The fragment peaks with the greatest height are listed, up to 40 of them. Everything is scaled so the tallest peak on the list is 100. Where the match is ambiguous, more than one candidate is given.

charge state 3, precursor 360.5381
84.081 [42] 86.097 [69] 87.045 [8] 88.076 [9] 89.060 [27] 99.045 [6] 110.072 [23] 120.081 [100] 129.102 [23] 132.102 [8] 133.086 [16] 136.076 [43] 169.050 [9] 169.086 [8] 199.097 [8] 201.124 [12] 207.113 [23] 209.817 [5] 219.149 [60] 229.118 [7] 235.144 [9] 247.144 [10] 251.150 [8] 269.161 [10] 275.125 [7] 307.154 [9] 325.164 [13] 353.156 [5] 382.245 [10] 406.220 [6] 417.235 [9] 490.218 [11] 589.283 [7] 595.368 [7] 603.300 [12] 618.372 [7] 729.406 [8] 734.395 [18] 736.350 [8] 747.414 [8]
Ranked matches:
* VFVNTHHIL | 0.98
Modified residues: none
Precursor mass error: +0.1 ppm
Share of listed intensity explained: 49%
Bond coverage: 4 of 8
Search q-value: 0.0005
Species: Homo sapiens
Order taken from the database: V1-F2, N4-H6, H7-I8
Peak annotations:
y(1) 132.102
y(3) 382.245
y(6) 734.395
y(7)²⁺ 417.235
b(2) 247.144
a(2) 219.149
internal-HI 251.150
internal-HH 275.125
internal-NTH 353.156
internal-NTHH 490.218
imm(L/I) 86.097
imm(H) 110.072
imm(F) 120.081

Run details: Sample origin: Homo sapiens. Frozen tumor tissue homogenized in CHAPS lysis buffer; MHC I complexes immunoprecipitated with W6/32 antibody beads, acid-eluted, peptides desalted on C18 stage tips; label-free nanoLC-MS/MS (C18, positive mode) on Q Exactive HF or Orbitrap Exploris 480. The sample: material: lung tumor tissue; clinical group: non-small cell lung carcinoma; extract: MHC class I immunoprecipitation (W6/32), eluted peptides. No protease was used to prepare these peptides.